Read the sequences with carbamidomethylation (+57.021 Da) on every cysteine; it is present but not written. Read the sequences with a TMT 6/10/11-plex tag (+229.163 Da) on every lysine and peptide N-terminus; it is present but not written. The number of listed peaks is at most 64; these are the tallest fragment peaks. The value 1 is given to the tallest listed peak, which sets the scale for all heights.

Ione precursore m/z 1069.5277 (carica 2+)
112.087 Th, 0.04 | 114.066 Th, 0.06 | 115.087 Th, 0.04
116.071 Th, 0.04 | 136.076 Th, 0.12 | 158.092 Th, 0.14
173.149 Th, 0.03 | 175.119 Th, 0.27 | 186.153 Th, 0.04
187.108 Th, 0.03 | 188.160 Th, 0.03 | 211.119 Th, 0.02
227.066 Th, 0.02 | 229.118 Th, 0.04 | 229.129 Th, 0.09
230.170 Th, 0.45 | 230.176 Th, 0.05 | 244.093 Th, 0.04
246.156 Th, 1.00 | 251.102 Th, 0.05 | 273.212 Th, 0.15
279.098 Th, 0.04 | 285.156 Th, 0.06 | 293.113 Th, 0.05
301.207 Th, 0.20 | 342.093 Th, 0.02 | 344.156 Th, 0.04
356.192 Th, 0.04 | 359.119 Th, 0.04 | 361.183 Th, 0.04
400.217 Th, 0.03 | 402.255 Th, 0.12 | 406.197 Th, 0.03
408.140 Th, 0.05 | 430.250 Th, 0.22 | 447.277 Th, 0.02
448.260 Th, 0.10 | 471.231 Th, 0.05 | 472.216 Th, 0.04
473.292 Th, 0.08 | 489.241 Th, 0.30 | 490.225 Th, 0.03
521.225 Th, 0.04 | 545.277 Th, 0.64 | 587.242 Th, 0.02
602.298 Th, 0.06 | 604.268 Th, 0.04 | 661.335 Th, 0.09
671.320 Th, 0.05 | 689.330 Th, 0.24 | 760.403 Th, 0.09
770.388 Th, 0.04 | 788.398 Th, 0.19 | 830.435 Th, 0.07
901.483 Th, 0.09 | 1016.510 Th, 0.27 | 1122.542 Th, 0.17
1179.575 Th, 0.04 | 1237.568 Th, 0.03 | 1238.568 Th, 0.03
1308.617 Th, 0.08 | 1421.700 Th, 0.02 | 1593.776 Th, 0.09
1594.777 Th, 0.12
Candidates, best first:
#1 AEDGSVIDYELIDQDAR, 0.99
Molecular formula: C88[13C]4H145N22[15N]O35
Precursor error: +1.4 ppm
Bonds covered: 16 of 16
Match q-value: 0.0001
From protein: Annexin A2 (ANXA2, P07355)
Protein positions: 180-196
Organism: Homo sapiens
Measured neutral mass: 2137.041 Da
Order not fixed by the main ion series: none
Ion assignments:
246.156	y2
545.277	b3
230.170	tag ion
489.241	y4
175.119	y1
1016.510	b8
689.330	b5
430.250	b2
301.207	b1
788.398	b6
1122.542	y9
273.212	a1
158.092	y1-NH3
1594.777	y14 isotope
402.255	a2
136.076	immonium Y
1593.776	y14
661.335	a5
760.403	a6
229.129	y2-NH3
901.483	b7
1308.617	b10
830.435	y7
602.298	b4
293.113	int. YE
408.140	int. DYE
671.320	b5-H2O
471.231	y4-H2O
251.102	int. DY-CO
472.216	y4-NH3
244.093	int. DQ
770.388	b6-H2O
344.156	y3-NH3
112.087	immonium R-NH3
229.118	int. ID
604.268	y5
361.183	y3
521.225	int. IDYE
1179.575	b9
279.098	int. DY
359.119	int. DQD
1238.568	y10 isotope
187.108	int. SV
1237.568	y10
406.197	int. YEL
587.242	y5-NH3
1421.700	b11

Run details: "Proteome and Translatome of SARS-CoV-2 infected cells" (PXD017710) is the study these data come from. Species of origin: Homo sapiens. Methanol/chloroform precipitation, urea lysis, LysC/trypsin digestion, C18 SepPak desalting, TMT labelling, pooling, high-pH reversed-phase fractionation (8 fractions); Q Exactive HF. Experimental condition: run type: fraction series; material: cells; fraction: 1. For digestion, trypsin was used. Acquisition details: instrument Q Exactive HF, fragmentation HCD.